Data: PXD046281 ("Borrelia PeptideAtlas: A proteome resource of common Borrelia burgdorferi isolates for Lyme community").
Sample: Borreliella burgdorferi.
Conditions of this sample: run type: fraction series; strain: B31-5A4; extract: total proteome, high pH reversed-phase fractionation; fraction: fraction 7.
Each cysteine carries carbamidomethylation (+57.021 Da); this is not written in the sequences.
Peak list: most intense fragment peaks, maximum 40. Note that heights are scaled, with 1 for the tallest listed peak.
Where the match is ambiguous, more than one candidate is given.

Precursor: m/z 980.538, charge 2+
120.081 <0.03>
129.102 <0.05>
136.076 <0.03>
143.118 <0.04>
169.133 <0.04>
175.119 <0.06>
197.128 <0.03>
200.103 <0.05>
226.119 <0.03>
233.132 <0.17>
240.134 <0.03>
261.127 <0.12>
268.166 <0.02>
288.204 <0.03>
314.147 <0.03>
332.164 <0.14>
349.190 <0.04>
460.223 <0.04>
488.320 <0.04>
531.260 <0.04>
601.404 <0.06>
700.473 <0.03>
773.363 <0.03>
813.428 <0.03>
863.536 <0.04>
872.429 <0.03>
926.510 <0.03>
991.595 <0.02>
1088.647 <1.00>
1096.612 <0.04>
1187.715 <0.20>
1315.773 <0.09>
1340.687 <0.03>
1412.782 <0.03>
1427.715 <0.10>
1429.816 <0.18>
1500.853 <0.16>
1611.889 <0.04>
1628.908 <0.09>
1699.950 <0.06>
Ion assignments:
ion	m/z
y1+	175.12
y2+	288.20
y4+	488.32
y5+	601.40
y6+	700.47
y7+	863.54
y8+	991.60
y9+	1088.65
y10+	1187.72
y11+	1315.77
y12+	1429.82
y13+	1500.85
y14+	1628.91
y15+	1699.95
b2+	261.13
b3+	332.16
b4+	460.22
b5+	531.26
b7+	773.36
b8+	872.43
y12-NH3+	1412.78
y14-NH3+	1611.89
b2-CH4SO+	197.13
b3-CH4SO+	268.17
a2+	233.13
int AQ	200.10
int PQ	226.12
int QAN	314.15
immonium Y	136.08
Likeliest peptide: M(ox)IAQANQVPQYVLSLLR (confidence 99%)
Elemental formula: C87H146N24O25S
Theoretical neutral mass: 1959.0612 Da
Explained intensity: 86%
Neutral mass: 1959.061 Da
Residues the ladder does not order: M1-I2, S14-L15